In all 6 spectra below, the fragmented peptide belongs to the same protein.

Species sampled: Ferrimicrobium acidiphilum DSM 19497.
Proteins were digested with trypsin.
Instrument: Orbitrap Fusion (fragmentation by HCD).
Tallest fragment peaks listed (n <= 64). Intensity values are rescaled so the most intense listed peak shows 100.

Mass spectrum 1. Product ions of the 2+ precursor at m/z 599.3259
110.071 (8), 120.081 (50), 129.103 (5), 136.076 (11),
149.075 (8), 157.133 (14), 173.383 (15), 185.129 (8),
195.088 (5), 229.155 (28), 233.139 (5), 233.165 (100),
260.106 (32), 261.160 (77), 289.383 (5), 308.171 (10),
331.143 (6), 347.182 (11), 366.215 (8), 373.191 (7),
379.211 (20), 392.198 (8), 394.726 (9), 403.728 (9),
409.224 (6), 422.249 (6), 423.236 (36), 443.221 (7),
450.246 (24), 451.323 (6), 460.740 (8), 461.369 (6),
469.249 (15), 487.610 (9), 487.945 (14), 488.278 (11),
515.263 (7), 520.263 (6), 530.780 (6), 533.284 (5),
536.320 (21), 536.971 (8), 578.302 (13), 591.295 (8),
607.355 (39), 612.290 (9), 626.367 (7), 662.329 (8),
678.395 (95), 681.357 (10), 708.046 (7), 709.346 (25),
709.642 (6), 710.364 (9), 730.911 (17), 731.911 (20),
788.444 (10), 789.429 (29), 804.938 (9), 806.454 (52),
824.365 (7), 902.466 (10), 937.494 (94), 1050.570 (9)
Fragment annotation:
233.165: a2
678.395: y7
937.494: y9
261.160: b2
806.454: y8
120.081: immonium F
607.355: y6
423.236: y4
260.106: internal MQ
789.429: y8-17
229.155: y2
536.320: y5
379.211: internal AIGH
469.249: y9^2
157.133: internal AI-28
308.171: internal IGH
1050.570: y10
403.728: y8^2
110.071: immonium H
185.129: internal AI
366.215: y3
591.295: b5
460.740: y9-17^2
662.329: b6
392.198: b3
373.191: internal LMQ
331.143: internal MQA
520.263: b4
195.088: internal GH
Best hit: FLMQAAIGHPL 99%

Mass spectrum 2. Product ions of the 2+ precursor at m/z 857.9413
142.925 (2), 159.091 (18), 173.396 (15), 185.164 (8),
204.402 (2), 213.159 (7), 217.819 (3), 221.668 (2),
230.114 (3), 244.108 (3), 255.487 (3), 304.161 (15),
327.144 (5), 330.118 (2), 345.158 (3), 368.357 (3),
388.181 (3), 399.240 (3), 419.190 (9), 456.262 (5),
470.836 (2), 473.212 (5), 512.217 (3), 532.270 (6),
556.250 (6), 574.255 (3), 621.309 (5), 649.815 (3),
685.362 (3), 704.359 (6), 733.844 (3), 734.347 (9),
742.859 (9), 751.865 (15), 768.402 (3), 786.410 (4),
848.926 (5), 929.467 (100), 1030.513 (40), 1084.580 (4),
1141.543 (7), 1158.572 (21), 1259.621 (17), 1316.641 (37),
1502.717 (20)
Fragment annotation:
929.467: y8
1030.513: y9
1316.641: y12
1158.572: y10
1502.717: y13
159.091: immonium W
1259.621: y11
304.161: y2
751.865: y13^2
742.859: y13-18^2
419.190: y3
185.164: a2
213.159: b2
1141.543: y10-17
704.359: y6
532.270: y4
621.309: y11-18^2
848.926: precursor-18^2
473.212: internal WGTQ
456.262: b4
327.144: internal WGT-18
786.410: b7
685.362: b6
345.158: internal WGT
388.181: internal GTQT
230.114: internal TQ
244.108: internal WG
768.402: b7-18
649.815: y12-18^2
399.240: b3
Best hit: IVWGTQTPQTAIDER 99%

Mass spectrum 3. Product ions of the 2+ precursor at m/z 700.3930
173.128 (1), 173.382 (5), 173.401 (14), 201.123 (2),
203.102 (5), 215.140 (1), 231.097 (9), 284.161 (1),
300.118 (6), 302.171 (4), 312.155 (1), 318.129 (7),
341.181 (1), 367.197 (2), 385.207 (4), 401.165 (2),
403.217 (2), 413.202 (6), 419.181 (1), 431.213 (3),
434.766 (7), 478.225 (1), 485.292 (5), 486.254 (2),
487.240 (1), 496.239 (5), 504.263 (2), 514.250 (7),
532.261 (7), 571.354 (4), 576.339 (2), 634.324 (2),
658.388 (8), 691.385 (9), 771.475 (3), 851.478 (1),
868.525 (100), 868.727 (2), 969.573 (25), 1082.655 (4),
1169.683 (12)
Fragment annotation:
868.525: y8
969.573: y9
1169.683: y11
691.385: precursor-18^2
231.097: b2
658.388: y6
318.129: b3
514.250: b5-18
434.766: y8^2
532.261: b5
413.202: b4-18
300.118: b3-18
203.102: a2
485.292: y9^2
1082.655: y10
302.171: internal SLT
571.354: y5
385.207: internal SPLS
431.213: b4
771.475: y7
576.339: y11-18^2
201.123: internal SL
504.263: a5
403.217: a4
215.140: internal LT
284.161: internal SLT-18
173.128: internal SL-28
Best hit: TESLTPISPLSVR 99%

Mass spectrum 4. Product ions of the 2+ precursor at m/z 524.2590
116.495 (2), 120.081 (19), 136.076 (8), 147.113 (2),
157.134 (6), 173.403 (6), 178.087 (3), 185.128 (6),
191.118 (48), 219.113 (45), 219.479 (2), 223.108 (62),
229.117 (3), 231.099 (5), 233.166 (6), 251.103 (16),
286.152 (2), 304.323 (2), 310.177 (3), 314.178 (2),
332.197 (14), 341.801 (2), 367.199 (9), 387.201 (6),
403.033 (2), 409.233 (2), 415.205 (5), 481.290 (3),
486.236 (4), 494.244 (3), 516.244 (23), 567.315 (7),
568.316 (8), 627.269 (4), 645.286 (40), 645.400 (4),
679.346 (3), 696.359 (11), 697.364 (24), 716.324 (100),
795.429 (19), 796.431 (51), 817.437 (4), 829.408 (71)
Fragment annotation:
716.324: y6
829.408: y7
191.118: a2
219.113: b2
645.286: y5
516.244: y4
120.081: immonium F
332.197: b3
185.128: internal LA
387.201: y3
157.134: internal LA-28
231.099: y2
415.205: y7^2
627.269: y5-18
486.236: internal AEER
286.152: internal ER
Best hit: AFLAEERPD 99%

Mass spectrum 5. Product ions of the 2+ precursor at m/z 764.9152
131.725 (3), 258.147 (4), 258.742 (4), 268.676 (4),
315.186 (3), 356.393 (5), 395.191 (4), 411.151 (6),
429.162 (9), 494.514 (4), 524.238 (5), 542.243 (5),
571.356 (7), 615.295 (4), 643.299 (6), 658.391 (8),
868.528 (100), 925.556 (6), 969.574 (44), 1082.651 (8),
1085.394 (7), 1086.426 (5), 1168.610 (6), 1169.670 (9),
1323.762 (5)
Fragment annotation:
868.528: y8
969.574: y9
429.162: b4-18
1169.670: y11
1082.651: y10
658.391: y6
571.356: y5
643.299: b6-18
1168.610: b11
542.243: b5-18
Best hit: ETESLTPISPLSVR 99%

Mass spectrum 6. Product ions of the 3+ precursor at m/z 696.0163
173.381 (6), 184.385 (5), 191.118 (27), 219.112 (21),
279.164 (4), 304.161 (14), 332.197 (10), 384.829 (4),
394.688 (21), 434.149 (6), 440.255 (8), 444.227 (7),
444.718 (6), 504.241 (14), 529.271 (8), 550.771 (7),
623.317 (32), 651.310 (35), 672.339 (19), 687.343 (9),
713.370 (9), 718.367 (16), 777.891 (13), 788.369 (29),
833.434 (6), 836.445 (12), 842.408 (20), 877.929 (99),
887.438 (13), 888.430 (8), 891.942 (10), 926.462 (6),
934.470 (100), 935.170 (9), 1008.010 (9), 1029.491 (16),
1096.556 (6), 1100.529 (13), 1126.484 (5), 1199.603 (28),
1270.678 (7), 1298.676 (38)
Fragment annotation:
934.470: y16^2
877.929: y15^2
1298.676: b12
651.310: y5
623.317: y16^3
788.369: y6
1199.603: b11
191.118: a2
394.688: y6^2
219.112: b2
842.408: y14^2
672.339: y17^3
718.367: b13^2
1029.491: b9
304.161: y2
504.241: y4
1100.529: b10
777.891: y13^2
887.438: y7
891.942: b16^2
332.197: b3
1008.010: y17^2
713.370: y12^2
529.271: y9^2
550.771: b10^2
444.227: y7^2
1270.678: a12
Best hit: AFLAEERPDAVVHFAEQ[Deamidated]R 99%

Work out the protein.
NAD dependent epimerase/dehydratase family protein (FEAC_10160, A0A0D8FYD1).

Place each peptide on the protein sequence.
ETESLTPISPLSVR (16-29), TESLTPISPLSVR (17-29), AFLAEERPD (57-65), AFLAEERPDAVVHFAEQR (57-74), IVWGTQTPQTAIDER (191-205), FLMQAAIGHPL (223-233).

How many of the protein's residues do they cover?
Sequence coverage: 58/365 residues, 16%.